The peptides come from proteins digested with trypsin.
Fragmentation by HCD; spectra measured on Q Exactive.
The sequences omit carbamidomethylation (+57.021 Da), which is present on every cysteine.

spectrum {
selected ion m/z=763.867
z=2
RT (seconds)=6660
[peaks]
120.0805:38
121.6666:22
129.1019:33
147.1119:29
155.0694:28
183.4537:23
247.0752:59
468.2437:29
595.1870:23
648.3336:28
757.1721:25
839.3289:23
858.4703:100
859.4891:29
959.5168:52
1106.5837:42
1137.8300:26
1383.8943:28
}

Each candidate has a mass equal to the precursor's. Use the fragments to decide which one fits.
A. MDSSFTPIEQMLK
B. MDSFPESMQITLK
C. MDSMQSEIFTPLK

The peptide is MDSSFTPIEQMLK (A). Count the b and y ions that match: 6 for A, 2 for B and 2 for C.

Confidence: almost certain, 99%
Fragment assignments:
120.0805  imm. F
129.1019  y1-H2O
147.1119  y1
247.0752  b2
468.2437  internal-PIEQ
648.3336  y5
858.4703  y7
959.5168  y8
1106.5837  y9